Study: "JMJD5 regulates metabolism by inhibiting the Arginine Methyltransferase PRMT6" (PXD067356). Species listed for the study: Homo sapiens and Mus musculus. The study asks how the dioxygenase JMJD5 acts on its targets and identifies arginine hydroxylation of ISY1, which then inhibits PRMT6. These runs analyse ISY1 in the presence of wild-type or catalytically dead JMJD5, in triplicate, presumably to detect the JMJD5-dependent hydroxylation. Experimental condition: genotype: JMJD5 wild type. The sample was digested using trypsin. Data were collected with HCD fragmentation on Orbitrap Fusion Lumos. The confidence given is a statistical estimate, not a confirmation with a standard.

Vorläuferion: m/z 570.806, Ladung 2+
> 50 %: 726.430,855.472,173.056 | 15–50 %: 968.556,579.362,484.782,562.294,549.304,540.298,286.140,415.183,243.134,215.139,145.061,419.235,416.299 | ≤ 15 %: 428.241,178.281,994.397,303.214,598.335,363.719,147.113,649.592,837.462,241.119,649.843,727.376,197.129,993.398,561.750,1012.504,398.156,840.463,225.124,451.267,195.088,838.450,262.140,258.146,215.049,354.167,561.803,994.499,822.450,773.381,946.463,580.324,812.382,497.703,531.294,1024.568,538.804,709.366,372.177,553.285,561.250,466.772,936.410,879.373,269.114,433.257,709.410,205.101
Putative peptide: [Carbamyl]-ELEFYLRK (0.90)
Explained intensity: 74% | Backbone bonds with an ion: 7 of 7 | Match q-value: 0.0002 | Neutral mass: 1139.597 Da | Order not shown by the fragments: none
Peak annotations:
a1	145.061
y1	147.113
b1	173.056
int(LE-28)	215.139
int(LE-18)	225.124
int(LE)	243.134
a2	258.146
b2	286.140
y2	303.214
y5^2	363.719
b3	415.183
y3	416.299
y6-18^2	419.235
y6^2	428.241
int(YLR)	433.257
y7^2	484.782
p-18^2	561.803
p-17^2	562.294
y4	579.362
int(FYLR)	580.324
y5-17	709.410
y5	726.430
y6-18	837.462
y6-17	838.450
y6	855.472
y7	968.556
b7	994.499